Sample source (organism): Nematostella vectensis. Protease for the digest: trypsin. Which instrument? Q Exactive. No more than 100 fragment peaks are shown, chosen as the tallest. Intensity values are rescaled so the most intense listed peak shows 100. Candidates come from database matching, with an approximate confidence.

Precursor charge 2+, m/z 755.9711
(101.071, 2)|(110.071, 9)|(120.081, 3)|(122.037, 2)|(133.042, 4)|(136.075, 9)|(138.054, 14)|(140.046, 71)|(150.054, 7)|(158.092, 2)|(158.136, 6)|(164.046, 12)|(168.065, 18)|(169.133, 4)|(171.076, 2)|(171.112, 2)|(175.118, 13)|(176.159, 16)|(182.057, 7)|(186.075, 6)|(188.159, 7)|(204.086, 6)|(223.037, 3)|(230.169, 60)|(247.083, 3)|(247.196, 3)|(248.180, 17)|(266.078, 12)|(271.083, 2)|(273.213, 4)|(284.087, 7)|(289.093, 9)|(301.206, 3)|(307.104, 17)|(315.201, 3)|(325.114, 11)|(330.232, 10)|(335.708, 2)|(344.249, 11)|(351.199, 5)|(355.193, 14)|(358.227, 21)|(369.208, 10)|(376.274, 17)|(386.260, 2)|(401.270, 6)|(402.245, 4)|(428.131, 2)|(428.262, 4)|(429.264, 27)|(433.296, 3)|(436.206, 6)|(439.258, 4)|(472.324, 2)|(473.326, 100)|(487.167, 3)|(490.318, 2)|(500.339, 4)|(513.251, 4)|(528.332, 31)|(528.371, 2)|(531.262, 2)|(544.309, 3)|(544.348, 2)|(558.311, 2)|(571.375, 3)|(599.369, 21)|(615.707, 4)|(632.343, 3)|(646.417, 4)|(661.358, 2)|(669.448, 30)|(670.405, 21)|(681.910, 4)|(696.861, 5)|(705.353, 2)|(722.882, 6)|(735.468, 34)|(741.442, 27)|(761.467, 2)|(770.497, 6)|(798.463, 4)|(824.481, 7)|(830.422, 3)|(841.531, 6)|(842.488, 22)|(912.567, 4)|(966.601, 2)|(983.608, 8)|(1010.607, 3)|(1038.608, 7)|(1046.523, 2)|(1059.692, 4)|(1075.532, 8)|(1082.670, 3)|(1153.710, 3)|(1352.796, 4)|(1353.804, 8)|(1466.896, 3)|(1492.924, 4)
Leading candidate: (+229.16)-QAVAAATPVPK(+229.16)
Probability correct: 0.99
Alternative assignments: n/a
Modified residues: a TMT 6/10/11-plex tag on the N-terminus and a TMT 6/10/11-plex tag on K11
Calculated mass: 1509.9285 Da
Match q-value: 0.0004
From protein: PX domain-containing protein (NEMVEDRAFT_v1g246794, A7SQP0)
Position in protein: 317-327
Stretches of unproven order: P8-V9
Peak identities: {"376.274": "y1 +K(+229.16)", "473.326": "y2 +P", "669.448": "y4 +PV", "770.497": "y5 +T", "841.531": "y6 +A", "912.567": "y7 +A", "983.608": "y8 +A", "1082.670": "y9 +V", "1153.710": "y10 +A", "358.227": "b1 +(+229.16)-Q", "429.264": "b2 +A", "528.332": "b3 +V", "599.369": "b4 +A", "670.405": "b5 +A", "741.442": "b6 +A", "842.488": "b7 +T", "1038.608": "b9 +PV", "824.481": "b7-H2O", "330.232": "a1", "401.270": "a2", "500.339": "a3", "571.375": "a4", "101.071": "Q immonium", "230.169": "intact tag"}